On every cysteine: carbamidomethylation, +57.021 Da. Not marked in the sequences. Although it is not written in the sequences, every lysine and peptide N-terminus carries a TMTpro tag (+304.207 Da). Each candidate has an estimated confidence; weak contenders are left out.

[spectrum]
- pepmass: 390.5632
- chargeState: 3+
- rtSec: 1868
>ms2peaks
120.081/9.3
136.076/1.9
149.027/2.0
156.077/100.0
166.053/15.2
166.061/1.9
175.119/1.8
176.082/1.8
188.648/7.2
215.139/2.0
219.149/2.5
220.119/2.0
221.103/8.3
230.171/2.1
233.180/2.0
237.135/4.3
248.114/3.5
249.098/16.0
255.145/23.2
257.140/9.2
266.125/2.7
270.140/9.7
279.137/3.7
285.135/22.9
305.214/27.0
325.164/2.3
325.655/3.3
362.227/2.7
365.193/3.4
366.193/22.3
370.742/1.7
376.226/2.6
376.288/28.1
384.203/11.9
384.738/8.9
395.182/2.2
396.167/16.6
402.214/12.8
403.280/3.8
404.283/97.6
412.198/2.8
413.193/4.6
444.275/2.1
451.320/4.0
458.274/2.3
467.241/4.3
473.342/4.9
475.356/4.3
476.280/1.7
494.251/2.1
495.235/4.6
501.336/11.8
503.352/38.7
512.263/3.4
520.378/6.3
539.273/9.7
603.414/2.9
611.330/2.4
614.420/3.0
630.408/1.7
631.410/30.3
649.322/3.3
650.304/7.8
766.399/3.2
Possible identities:
1. VVQHFVH	very high
Molecular formula: C49[13C]7H85N13[15N]2O12 | Calculated mass: 1168.6678 Da | Precursor mass error: +0.0 ppm | Backbone bonds with an ion: 6 of 6 | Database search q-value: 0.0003 | Precursor neutral mass: 1168.668 Da | Residues whose order the peaks leave open: none
Peak assignments: y1 = 156.077 | y2 = 255.145 | y3 = 402.214 | y4 = 539.273 | y4++ = 270.140 | y6 = 766.399 | b1 = 404.283 | b2 = 503.352 | b3 = 631.410 | b4++ = 384.738 | b5++ = 458.274 | y2-H2O = 237.135 | y3-H2O = 384.203 | y5-NH3 = 650.304 | y5-NH3++ = 325.655 | b4-NH3++ = 376.226 | a1 = 376.288 | a2 = 475.356 | a3 = 603.414 | int. HF-CO = 257.140 | int. QH = 266.125 | int. HF = 285.135 | int. VQH = 365.193 | int. QHF = 413.193 | int. VQHF = 512.263 | imm(F) = 120.081 | tag ion = 305.214

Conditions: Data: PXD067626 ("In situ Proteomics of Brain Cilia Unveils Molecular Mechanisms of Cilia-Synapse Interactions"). Sample: Mus musculus. Sample details: extract: streptavidin-enriched biotinylated proteins; fraction: fraction 7. Enzymatic digestion was performed using trypsin. Fragmentation: HCD.